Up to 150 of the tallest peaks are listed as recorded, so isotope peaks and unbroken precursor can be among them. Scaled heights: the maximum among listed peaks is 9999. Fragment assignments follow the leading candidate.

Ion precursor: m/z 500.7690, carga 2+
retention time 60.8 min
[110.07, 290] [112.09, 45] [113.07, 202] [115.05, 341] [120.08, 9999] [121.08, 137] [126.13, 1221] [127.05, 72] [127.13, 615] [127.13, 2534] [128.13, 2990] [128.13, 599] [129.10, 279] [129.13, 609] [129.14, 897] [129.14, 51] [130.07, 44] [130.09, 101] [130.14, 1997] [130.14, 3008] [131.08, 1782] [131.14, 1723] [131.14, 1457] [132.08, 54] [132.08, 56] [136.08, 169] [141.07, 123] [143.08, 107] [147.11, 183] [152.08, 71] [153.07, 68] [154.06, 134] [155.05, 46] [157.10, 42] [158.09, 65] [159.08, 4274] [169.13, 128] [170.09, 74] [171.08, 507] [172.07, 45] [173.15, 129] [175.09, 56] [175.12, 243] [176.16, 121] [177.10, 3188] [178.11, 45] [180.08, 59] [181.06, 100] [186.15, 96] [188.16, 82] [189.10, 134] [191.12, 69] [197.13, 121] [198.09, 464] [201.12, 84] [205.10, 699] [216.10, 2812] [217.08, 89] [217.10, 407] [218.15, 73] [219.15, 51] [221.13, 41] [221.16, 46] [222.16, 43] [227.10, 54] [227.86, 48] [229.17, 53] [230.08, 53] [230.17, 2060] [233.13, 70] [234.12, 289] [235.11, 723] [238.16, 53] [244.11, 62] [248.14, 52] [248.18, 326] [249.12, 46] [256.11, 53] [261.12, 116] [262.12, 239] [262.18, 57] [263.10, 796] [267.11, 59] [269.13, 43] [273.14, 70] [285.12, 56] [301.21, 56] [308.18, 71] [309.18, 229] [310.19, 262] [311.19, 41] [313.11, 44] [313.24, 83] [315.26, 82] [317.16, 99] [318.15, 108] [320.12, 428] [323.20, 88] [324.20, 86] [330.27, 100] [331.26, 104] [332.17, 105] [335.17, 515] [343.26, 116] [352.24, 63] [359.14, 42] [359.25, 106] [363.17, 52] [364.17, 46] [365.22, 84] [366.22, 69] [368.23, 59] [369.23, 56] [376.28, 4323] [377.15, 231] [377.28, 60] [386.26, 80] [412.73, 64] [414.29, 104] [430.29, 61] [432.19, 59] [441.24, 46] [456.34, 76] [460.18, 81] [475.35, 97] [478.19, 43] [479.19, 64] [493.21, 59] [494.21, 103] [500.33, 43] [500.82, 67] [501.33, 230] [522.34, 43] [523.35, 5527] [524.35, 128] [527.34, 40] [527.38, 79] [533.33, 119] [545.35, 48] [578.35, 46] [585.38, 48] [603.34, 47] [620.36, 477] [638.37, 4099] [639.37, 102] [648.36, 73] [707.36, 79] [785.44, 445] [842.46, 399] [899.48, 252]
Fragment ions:
* 115.05 = internal GG
* 120.08 = F immonium
* 121.08 = F immonium M+1
* 126.13 = reporter
* 127.13 = reporter
* 127.13 = reporter
* 128.13 = reporter
* 128.13 = reporter
* 129.13 = reporter
* 129.14 = reporter
* 129.14 = reporter
* 130.14 = reporter
* 130.14 = reporter
* 131.14 = reporter
* 131.14 = reporter
* 141.07 = b2-H2O+
* 159.08 = b2+
* 177.10 = internal GF-CO
* 178.11 = internal GF-CO M+1
* 198.09 = b3-H2O+
* 205.10 = internal GF
* 216.10 = b3+
* 230.17 = tag ion
* 235.11 = internal FD-CO
* 262.12 = internal GGF
* 263.10 = internal FD
* 320.12 = internal GFD
* 335.17 = a4+
* 359.25 = y1-NH3+
* 363.17 = b4+
* 376.28 = y1+
* 377.15 = internal GGFD
* 377.28 = y1+ M+1
* 412.73 = y5-H2O++
* 441.24 = y6-H2O++
* 460.18 = b5-H2O+
* 478.19 = b5+
* 523.35 = y2+
* 524.35 = y2+ M+1
* 620.36 = y3-H2O+
* 638.37 = y3+
* 639.37 = y3+ M+1
* 785.44 = y4+
* 842.46 = y5+
* 899.48 = y6+
Proposed peptides:
#1 TGGFDFK(tmt) (high)
Modifications: a TMT 6/10/11-plex tag on K7
Calculated mass: 999.5228 Da
Mass error: +0.6 ppm
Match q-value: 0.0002

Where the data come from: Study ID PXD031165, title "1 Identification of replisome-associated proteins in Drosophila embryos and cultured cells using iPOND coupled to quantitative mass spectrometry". Material from Drosophila melanogaster was analysed. Protein cleavage by trypsin. Fragment ions were generated by HCD.